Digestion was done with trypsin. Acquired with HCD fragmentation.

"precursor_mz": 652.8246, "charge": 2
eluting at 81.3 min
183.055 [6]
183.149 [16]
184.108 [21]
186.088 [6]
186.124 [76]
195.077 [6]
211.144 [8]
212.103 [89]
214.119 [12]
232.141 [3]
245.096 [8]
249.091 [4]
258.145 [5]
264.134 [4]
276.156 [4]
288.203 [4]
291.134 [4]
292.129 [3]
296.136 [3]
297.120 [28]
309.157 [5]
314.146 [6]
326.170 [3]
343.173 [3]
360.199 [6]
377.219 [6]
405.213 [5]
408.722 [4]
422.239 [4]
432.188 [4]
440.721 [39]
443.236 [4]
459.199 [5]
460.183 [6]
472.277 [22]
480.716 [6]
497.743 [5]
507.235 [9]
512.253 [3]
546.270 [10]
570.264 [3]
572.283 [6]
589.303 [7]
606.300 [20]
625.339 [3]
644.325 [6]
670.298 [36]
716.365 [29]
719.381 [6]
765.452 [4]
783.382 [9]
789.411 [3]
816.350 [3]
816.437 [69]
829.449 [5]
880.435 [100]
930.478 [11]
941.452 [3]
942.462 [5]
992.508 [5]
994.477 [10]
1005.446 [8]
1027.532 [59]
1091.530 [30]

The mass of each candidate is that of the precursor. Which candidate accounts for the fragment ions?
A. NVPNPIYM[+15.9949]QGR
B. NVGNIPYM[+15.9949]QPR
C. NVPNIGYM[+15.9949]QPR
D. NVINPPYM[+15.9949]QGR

A fits best. Ion types: b and y; matched: 12 for A, 3 for B, 7 for C and 7 for D.

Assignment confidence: secure
Ion assignments: 232.141: y2, 360.199: y3, 507.235: y4, 670.298: y5, 783.382: y6, 880.435: y7, 440.721: y7++, 994.477: y8, 497.743: y8++, 1091.530: y9, 546.270: y9++, 214.119: b2, 343.173: y3-NH3, 443.236: y4-CH4SO, 606.300: y5-CH4SO, 719.381: y6-CH4SO, 816.437: y7-CH4SO, 408.722: y7-CH4SO++, 930.478: y8-CH4SO, 1027.532: y9-CH4SO, 186.124: a2, 309.157: PNP internal, 422.239: PNPI internal
Probable co-eluting peptide: QGQYIPM[+15.9949]PVEK/2 at m/z 653.33, with 186.088: b2, 276.156: y2, 314.146: b3, 472.277: y4, 716.365: y6, 829.449: y7, 992.508: y8